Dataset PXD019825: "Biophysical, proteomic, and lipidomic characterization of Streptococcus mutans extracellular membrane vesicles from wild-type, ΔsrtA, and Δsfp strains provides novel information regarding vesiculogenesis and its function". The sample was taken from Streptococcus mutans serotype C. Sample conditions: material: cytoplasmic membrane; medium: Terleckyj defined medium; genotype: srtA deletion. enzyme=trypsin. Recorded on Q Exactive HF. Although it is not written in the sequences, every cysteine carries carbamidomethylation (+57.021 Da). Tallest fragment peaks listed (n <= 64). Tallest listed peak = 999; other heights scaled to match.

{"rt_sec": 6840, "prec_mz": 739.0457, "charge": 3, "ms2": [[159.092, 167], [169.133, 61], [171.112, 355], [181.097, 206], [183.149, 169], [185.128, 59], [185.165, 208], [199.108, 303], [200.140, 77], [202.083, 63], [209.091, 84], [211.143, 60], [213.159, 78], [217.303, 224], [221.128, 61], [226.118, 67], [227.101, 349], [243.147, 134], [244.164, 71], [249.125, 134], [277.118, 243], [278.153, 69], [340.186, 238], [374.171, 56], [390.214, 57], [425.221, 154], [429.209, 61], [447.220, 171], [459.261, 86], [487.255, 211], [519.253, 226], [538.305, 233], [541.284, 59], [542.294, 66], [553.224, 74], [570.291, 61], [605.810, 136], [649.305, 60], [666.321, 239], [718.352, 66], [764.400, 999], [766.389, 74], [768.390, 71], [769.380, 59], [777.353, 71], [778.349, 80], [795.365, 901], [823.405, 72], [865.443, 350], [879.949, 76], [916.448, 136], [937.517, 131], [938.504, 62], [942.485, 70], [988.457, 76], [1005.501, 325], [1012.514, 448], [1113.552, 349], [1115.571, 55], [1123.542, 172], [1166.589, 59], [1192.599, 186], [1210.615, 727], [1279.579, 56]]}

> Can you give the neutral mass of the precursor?
2214.115 Da. Working: subtract the proton mass 1.00728 from the m/z, then multiply by 3.

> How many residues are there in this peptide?
It contains 18 residues.

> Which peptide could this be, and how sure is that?
NKFEFEPLPTFTPELFMK
Probability correct: 99%

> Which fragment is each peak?
764.40 = y6; 795.37 = b6; 1210.62 = y10; 1012.51 = y8; 171.11 = int(PT-28); 865.44 = y7; 1113.55 = y9; 227.10 = int(EP); 1005.50 = b8; 199.11 = int(PT); 277.12 = int(FE); 666.32 = b5; 340.19 = int(EPL); 538.31 = y4; 519.25 = b4; 487.26 = int(FEPL); 181.10 = int(PT-18); 1192.60 = y10-18; 447.22 = int(PTFT); 183.15 = int(PL-28); 425.22 = y3; 605.81 = y10^2+; 243.15 = b2; 249.13 = int(TF); 459.26 = int(LPTF); 209.09 = int(EP-18); 553.22 = int(FEFE); 777.35 = b6-18; 278.15 = y2; 226.12 = b2-17; 221.13 = int(TF-28); 211.14 = int(PL); 390.21 = b3; 374.17 = int(FEP)

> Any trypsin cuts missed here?
Total missed: 1 (after K2).

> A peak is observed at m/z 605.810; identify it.
m/z 605.810, ion y10^2+, the last 10 residues (PTFTPELFMK), charge 2+.

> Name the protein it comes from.
Peptide chain release factor 3 (prfC, Q8DV91), residues 373 to 390.

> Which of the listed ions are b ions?
b2, b3, b4, b5, b6 and b8.